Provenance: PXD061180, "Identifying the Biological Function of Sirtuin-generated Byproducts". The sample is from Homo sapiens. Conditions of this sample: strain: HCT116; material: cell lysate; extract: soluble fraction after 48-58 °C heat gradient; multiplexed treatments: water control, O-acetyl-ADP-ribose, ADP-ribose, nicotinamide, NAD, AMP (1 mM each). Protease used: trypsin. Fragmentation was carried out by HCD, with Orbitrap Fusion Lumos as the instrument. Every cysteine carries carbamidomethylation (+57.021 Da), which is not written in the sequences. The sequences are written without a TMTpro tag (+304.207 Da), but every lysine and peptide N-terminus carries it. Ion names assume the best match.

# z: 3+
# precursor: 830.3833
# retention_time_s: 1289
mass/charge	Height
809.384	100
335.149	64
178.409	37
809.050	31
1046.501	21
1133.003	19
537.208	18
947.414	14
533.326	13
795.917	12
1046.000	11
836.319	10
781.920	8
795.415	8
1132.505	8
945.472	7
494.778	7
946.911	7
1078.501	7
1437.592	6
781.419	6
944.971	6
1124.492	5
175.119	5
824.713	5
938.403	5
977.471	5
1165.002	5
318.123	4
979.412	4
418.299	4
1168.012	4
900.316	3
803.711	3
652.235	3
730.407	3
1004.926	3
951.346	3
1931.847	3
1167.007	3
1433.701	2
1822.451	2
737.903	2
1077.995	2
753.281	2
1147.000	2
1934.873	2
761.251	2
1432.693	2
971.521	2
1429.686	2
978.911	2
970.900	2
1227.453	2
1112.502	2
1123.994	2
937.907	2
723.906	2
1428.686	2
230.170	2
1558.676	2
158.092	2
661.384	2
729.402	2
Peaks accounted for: y1 +R (175.119), y2 +C (335.149), y4 +SD (537.208), y5 +D (652.235), y6 +T (753.281), y7 +M[Oxidation] (900.316), y16++ (978.911), b1 +I (418.299), b2 +D (533.326), b3 +Q (661.384), b6++ +GNR (494.778), b10++ (737.903), b11++ +D (795.415), b16++ (1077.995), y1-NH3 (158.092), y2-NH3 (318.123), y7-CH4SO (836.319), y8-CH4SO (951.346), y10-CH4SO (1227.453), y12-CH4SO (1437.592), y16-CH4SO++ (946.911), b6-NH3 (971.521), p-CH4SO+++ (809.050), p-NH3+++ (824.713), b11++ 13C (795.917), y16-CH4SO++ 13C (947.414), y16++ 13C (979.412)
Suggested sequence: IDQGNRPLFEDM[Oxidation]TDSDCR, probability 0.99
Mods: oxidation on M12
Precursor mass error: -0.1 ppm
From protein: Interleukin-18 (IL18, Q14116)
Location: 58-75
Cleavage: one end was not made by the enzyme
Order not fixed by the main ion series: G4-R6, P7-E10, S15-D16